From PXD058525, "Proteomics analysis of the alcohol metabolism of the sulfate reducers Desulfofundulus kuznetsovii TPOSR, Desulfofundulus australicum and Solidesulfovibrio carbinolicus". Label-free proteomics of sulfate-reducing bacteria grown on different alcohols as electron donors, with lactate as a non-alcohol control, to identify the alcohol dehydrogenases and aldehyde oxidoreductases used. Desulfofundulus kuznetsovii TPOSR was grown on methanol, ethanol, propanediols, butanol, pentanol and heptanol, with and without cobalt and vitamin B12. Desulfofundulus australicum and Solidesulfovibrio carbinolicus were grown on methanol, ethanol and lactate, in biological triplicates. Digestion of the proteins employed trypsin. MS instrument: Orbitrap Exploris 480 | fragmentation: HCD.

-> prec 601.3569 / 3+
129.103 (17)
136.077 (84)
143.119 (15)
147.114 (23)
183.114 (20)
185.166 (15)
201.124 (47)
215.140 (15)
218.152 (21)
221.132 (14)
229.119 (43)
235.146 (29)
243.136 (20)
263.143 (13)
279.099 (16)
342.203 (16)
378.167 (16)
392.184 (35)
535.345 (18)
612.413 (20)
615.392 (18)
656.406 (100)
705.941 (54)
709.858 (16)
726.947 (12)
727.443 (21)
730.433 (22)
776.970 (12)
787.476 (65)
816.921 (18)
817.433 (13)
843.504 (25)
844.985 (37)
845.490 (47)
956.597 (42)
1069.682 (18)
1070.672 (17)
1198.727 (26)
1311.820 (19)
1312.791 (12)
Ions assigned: y1-H2O (129.10), imm Y (136.08), y1 (147.11), a2 (201.12), int. IE-CO (215.14), y2 (218.15), b2 (229.12), int. YV-CO (235.15), int. IE (243.14), int. YV (263.14), int. DY (279.10), int. VIE (342.20), int. DYV (378.17), b3 (392.18), y9 2+ (535.35), y5 (615.39), y11 2+ (656.41), y12 2+ (705.94), y6 (730.43), y13 2+ (787.48), y7 (843.50), y14 2+ (844.99), y14 2+ M+1 (845.49), y8 (956.60), y9 (1069.68), y10 (1198.73), y11 (1311.82)
Call: LDYVIEILLDRQIAK, 99%
Modifications: none
Precursor mass error: +7.7 ppm
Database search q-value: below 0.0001
Precursor neutral mass: 1801.049 Da
Residues the ladder does not order: R11-I13